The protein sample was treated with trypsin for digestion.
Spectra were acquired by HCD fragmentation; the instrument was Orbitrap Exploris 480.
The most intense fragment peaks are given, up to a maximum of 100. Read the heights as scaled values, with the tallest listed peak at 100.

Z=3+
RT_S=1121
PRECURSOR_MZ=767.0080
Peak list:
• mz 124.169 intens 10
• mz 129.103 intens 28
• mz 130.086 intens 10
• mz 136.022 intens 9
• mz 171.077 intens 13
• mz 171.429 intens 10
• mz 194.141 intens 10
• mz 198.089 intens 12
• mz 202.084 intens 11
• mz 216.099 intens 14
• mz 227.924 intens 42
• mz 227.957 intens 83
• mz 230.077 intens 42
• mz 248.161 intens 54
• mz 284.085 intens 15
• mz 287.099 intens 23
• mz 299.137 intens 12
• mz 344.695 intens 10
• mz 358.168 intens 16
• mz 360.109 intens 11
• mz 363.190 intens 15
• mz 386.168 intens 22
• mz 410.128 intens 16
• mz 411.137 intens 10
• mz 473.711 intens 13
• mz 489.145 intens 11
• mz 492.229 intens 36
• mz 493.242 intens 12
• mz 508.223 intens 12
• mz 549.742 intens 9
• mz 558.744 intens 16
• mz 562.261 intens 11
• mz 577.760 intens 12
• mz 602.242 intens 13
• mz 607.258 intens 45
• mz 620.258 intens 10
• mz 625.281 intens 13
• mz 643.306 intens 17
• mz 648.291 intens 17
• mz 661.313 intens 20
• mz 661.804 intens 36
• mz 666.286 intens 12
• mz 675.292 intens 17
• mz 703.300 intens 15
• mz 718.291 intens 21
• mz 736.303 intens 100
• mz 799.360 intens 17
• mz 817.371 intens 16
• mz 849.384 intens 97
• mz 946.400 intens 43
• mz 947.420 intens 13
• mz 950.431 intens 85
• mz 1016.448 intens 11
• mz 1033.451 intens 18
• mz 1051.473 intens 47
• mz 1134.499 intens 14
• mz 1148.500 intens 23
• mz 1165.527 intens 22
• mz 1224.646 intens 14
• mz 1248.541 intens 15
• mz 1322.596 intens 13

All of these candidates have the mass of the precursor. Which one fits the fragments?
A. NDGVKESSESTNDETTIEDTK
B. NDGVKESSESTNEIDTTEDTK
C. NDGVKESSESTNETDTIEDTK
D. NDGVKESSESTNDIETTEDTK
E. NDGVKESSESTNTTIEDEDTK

E

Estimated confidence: confident, 99%
Assignments:
mz,ion
129.103,y1-H2O
130.086,y1-NH3
198.089,int(TN-H2O)
202.084,a2
216.099,int(TN)
230.077,b2
248.161,y2
287.099,b3
363.190,y3
386.168,b4
473.711,b9^2
489.145,int(EDED)
492.229,y4
508.223,b10-H2O^2
558.744,b11-H2O^2
607.258,y5
625.281,y11-NH3^2
643.306,b6
666.286,b13-H2O^2
675.292,b13^2
718.291,y6-H2O
736.303,y6
799.360,b8-H2O
817.371,b8
849.384,y7
946.400,b9
950.431,y8
1033.451,b10
1051.473,y9
1134.499,b11
1148.500,y10-NH3
1165.527,y10
1248.541,b12